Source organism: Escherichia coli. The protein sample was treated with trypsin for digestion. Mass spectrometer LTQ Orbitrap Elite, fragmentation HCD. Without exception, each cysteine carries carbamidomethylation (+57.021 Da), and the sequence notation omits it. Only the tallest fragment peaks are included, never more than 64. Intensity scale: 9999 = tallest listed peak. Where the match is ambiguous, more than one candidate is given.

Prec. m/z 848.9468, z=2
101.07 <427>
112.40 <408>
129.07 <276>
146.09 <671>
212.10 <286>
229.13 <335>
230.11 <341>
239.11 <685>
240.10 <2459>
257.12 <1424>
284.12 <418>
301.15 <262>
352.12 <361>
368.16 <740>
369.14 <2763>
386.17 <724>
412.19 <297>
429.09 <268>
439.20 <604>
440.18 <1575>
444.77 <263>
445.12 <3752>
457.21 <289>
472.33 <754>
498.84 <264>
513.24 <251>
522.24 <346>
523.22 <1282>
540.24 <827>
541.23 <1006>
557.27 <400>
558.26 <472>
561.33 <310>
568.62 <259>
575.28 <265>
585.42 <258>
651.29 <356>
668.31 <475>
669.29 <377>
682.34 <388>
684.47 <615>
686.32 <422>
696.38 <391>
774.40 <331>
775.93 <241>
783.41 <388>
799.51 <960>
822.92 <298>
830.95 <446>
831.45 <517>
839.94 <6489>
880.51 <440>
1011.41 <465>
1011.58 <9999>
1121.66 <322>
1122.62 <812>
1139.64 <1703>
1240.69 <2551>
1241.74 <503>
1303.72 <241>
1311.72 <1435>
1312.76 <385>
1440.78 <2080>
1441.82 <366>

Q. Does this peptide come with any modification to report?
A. No modification to report.

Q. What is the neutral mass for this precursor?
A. 1695.879 Da, which is the difference m/z − 1.00728 multiplied by 2.

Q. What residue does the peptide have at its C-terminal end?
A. That is leucine or isoleucine (L/I).

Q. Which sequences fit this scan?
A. QQEATQPDDVIRIAL (0.99)

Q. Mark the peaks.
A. 472.33 = y4, 585.42 = y5, 684.47 = y6, 799.51 = y7, 1011.58 = y9, 1139.64 = y10, 1240.69 = y11, 1311.72 = y12, 1440.78 = y13, 257.12 = b2, 386.17 = b3, 457.21 = b4, 558.26 = b5, 686.32 = b6, 783.41 = b14^2+, 1122.62 = y10-17, 561.33 = y10-18^2+, 239.11 = b2-18, 240.10 = b2-17, 368.16 = b3-18, 369.14 = b3-17, 439.20 = b4-18, 440.18 = b4-17, 540.24 = b5-18, 541.23 = b5-17, 668.31 = b6-18, 669.29 = b6-17, 682.34 = b12-18^2+, 774.40 = b14-18^2+, 101.07 = a1, 229.13 = a2, 839.94 = precursor-18^2+, 212.10 = internal TQ-18, 230.11 = internal TQ, 301.15 = internal ATQ

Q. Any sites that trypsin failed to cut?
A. The sequence shows 1: after R12.

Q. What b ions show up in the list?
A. b2, b3, b4, b5, b6 and b14.

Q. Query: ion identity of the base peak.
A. The annotation at m/z 1011.58 is y9, which stands for the last 9 residues (PDDVIRIAL), charge 1+.

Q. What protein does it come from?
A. Uncharacterized protein YncE (yncE, Q8X9X2), residues 339 to 353.